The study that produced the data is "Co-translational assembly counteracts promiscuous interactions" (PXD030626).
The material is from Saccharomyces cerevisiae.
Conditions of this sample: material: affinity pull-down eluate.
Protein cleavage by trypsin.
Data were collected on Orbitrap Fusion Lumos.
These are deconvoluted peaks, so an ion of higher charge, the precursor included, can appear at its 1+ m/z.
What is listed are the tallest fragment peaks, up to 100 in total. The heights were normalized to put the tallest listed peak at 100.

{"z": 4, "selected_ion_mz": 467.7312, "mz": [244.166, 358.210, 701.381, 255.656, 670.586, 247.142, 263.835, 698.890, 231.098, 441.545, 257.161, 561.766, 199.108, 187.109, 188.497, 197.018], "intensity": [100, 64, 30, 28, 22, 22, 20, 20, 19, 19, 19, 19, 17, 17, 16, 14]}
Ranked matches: {"KQTPTEEESHSATPTPK": "70%", "none of these": "30%"}
Peak identities:
internal TP 199.108
internal TE 231.098
y2 244.166
b2 257.161
b3 358.210
y7 701.381